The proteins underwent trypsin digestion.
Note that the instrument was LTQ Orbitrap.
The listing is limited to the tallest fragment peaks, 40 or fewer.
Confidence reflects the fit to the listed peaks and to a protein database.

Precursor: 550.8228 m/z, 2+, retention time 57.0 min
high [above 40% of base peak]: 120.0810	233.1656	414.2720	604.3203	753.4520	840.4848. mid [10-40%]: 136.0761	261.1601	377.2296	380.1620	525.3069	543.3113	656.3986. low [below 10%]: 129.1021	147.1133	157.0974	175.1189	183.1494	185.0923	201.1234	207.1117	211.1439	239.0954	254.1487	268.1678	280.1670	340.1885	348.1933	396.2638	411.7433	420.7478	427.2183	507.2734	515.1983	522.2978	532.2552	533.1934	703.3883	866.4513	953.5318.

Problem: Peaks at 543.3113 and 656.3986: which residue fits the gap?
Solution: Measured gap 113.0873 versus residue mass 113.0841: a match to leucine or isoleucine (L/I).

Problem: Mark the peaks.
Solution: 147.1133 is y1 +K, 414.2720 is y4 +PGL, 543.3113 is y5 +E, 656.3986 is y6 +L, 753.4520 is y7 +P, 377.2296 is y7^2, 840.4848 is y8 +S, 420.7478 is y8^2, 261.1601 is b2 +FL, 348.1933 is b3 +S, 129.1021 is y1-H2O, 396.2638 is y4-H2O, 525.3069 is y5-H2O, 411.7433 is y8-H2O^2, 233.1656 is a2, 157.0974 is internal SP-CO, 183.1494 is internal PL-CO, 185.0923 is internal SP, 201.1234 is internal LS, 211.1439 is internal PL, 268.1678 is internal PGL, 340.1885 is internal PLE, 427.2183 is internal SPLE, 120.0810 is imm. F

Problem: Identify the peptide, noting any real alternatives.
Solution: FLSPLEPGLK
Est. probability: 0.99
Could also be: nothing close

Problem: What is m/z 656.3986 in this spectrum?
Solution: The annotation at m/z 656.3986 is y6, which stands for the last 6 residues (LEPGLK), charge 1+.